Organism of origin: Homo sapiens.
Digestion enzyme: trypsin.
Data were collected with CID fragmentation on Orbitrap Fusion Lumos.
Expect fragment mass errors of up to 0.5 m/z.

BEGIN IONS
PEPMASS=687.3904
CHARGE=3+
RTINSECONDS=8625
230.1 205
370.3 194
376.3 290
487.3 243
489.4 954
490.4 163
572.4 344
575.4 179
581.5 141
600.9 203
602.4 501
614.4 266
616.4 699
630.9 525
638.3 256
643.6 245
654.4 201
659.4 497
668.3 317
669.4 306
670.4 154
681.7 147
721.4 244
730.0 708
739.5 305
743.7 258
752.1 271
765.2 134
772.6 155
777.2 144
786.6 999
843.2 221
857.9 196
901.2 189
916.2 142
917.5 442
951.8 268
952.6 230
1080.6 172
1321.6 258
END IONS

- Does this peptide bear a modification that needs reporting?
  Yes. Present: a TMT 6/10/11-plex tag on the N-terminus and a TMT 6/10/11-plex tag on K13.

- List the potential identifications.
  1) [+229.1629]-MVDLNDYLQHILK[+229.1629] (confidence 99%)

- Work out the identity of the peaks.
  - 370.3: y4^2
- 376.3: y1
- 489.4: y2
- 490.4: y2 13C
- 572.4: y7^2
- 575.4: b3
- 602.4: y3
- 681.7: p-18^3
- 730.0: b10^2
- 739.5: y4
- 743.7: y10^2
- 786.6: b11^2
- 843.2: b12^2
- 917.5: b6
- 1080.6: b7
- 1321.6: b9

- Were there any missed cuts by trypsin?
  None present.

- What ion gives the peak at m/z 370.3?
  m/z 370.3 is identified as y4^2, representing the last 4 residues (HILK), charge 2+.